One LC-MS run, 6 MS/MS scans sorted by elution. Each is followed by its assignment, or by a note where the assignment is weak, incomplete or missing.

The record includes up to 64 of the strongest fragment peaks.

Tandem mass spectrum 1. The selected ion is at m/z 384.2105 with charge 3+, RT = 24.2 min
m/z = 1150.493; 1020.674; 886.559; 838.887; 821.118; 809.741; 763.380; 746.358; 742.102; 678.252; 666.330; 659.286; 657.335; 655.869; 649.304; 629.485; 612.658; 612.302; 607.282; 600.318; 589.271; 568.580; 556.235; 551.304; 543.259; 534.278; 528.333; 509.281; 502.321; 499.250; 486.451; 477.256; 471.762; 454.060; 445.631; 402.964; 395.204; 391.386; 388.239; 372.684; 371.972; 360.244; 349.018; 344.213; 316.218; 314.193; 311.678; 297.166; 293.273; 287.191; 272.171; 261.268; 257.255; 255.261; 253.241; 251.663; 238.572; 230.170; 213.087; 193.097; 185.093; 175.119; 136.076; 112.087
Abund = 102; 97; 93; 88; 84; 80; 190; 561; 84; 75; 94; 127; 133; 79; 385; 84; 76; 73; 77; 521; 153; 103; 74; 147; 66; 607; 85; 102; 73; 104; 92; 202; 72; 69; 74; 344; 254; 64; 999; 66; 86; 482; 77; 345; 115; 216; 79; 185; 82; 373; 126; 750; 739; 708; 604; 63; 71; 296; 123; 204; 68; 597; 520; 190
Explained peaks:
b2	388.24
y4-NH3	534.28
y1	175.12
y6-NH3	746.36
b4	600.32
immonium Y	136.08
a2	360.24
y5-NH3	649.30
b1	287.19
tag ion	230.17
y2-NH3	314.19
y3-NH3	477.26
y6	763.38
immonium R-NH3	112.09
int. PDGYR	589.27
y4	551.30
b5	657.34
int. PD	213.09
y5	666.33
int. PD-CO	185.09
Candidate peptides:
#1 [TMT6plex]-GTPDGYRR (highly likely, 95%)

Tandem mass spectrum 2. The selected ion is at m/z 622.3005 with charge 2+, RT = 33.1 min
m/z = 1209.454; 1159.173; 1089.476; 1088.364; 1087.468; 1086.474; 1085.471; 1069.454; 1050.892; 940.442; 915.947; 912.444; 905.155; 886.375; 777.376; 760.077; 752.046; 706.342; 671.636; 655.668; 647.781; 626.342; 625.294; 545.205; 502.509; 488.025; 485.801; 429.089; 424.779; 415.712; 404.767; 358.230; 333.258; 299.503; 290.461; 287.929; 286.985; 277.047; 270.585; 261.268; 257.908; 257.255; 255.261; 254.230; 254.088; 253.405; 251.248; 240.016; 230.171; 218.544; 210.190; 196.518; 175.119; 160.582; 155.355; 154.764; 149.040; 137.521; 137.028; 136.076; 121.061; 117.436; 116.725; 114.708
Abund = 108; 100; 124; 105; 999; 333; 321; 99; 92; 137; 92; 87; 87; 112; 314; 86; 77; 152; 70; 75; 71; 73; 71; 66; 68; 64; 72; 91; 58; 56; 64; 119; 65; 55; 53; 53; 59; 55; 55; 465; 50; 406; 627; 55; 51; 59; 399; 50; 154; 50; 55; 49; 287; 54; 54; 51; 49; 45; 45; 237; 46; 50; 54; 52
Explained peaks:
b5	777.38
y1	175.12
immonium Y	136.08
tag ion	230.17
b4	706.34
b6	940.44
b1	358.23
y7	886.38
a6	912.44
y5	625.29
Candidate peptides:
#1 [TMT6plex]-QC[Carbamidomethyl]TSAYER (more likely than not, 75%)
#2 something unlisted (less likely, 25%)

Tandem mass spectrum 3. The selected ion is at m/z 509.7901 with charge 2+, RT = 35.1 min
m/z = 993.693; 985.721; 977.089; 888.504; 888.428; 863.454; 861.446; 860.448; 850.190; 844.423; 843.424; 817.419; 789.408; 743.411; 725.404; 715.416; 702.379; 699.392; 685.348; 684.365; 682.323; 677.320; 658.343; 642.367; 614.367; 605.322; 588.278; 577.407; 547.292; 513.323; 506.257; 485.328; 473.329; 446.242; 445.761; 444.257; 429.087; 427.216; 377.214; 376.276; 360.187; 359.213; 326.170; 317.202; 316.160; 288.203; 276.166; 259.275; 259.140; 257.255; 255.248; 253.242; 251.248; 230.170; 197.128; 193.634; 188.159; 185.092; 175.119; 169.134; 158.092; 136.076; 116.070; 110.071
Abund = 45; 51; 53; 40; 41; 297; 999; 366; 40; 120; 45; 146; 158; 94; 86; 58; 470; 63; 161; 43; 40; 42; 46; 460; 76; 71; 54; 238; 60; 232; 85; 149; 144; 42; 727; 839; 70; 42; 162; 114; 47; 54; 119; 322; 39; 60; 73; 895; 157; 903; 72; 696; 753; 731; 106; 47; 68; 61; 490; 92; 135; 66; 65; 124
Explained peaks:
tag ion	230.17
y1	175.12
y6	702.38
b4	642.37
b1	317.20
b3	513.32
y3	377.21
y6-NH3	685.35
y2-NH3	259.14
a3	485.33
y1-NH3	158.09
int. PVE	326.17
b5	743.41
b5-H2O	725.40
y4	506.26
a4	614.37
y2	276.17
y5	605.32
a5	715.42
y3-NH3	360.19
y6-H2O	684.37
int. PVET	427.22
Candidate peptides:
#1 [TMT6plex]-SPVETTR (highly likely, 95%)

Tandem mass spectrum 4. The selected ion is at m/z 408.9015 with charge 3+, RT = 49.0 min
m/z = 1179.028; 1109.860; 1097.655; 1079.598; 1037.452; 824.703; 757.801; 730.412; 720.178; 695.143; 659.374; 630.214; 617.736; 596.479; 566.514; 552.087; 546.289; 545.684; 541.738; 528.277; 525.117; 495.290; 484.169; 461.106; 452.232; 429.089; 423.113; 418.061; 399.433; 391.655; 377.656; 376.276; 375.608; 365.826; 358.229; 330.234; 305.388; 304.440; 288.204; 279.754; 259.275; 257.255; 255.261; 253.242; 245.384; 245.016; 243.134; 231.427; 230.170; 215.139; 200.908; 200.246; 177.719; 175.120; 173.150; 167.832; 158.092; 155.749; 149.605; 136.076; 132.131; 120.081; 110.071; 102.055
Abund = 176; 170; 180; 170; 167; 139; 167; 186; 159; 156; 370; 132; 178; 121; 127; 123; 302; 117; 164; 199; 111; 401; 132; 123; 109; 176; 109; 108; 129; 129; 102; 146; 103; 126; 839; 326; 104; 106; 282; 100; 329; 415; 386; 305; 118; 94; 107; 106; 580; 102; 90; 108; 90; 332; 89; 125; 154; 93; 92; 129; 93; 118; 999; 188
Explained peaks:
immonium H	110.07
b1	358.23
tag ion	230.17
b2	495.29
y5	659.37
y1	175.12
a1	330.23
y4	546.29
y2	288.20
y4-H2O	528.28
immonium E	102.06
y6	730.41
y1-NH3	158.09
Candidate peptides:
#1 [TMT6plex]-QHAIEELR (highly likely, 90%)

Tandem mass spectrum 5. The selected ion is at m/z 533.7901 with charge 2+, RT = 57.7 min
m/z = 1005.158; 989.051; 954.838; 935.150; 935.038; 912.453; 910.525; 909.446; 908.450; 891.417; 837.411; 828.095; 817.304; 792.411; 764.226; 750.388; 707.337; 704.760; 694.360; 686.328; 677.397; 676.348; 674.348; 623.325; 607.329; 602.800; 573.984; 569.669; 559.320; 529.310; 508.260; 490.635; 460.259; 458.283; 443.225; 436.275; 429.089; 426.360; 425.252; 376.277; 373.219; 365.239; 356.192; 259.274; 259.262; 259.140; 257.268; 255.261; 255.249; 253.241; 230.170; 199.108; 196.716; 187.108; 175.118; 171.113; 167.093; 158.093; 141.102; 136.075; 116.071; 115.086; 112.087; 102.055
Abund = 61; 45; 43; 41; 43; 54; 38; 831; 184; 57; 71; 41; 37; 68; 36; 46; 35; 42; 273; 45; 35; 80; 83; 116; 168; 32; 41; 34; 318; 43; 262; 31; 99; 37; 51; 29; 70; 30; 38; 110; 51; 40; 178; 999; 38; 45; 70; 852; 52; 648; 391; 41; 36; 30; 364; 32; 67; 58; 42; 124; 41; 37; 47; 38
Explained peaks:
tag ion	230.17
y1	175.12
y5	559.32
b4	694.36
b2	508.26
y3-NH3	356.19
b3	607.33
immonium Y	136.08
y6	674.35
b4-H2O	676.35
y1-NH3	158.09
y4-NH3	443.23
y3	373.22
immonium R-NH3	112.09
y2-NH3	259.14
a1	365.24
Candidate peptides:
#1 [TMT6plex]-YDVSPTR (more likely than not, 75%)
#2 something unlisted (less likely, 25%)

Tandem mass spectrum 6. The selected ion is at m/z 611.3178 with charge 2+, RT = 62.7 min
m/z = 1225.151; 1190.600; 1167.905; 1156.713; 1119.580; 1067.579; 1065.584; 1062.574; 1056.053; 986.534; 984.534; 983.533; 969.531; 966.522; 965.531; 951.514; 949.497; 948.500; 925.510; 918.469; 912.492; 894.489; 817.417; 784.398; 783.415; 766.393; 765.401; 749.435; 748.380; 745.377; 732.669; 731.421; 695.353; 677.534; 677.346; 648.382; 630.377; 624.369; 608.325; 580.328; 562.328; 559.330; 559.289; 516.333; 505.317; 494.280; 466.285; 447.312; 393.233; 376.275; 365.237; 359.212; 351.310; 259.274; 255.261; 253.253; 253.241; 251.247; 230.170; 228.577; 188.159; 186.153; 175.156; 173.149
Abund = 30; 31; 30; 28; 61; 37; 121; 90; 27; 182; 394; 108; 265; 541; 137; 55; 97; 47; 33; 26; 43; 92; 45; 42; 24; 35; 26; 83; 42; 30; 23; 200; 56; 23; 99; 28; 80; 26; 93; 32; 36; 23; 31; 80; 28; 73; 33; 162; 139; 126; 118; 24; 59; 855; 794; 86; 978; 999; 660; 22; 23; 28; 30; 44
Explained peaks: no assignments
Candidate peptides: no peptide assigned

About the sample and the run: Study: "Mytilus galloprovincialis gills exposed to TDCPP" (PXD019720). Sample from Mytilus galloprovincialis. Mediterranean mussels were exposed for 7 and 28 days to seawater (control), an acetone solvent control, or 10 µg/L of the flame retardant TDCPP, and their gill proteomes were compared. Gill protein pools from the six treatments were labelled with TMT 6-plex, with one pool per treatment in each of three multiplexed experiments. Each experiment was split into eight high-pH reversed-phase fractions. Conditions of this sample: run type: fraction series; material: gills; mixed conditions: control, solvent control (acetone) and TDCPP 10 µg/L at 7 and 28 days; extract: high pH reversed-phase peptide fraction; fraction: fraction 2. Enzyme: trypsin. Instrument for these spectra: LTQ Orbitrap Elite.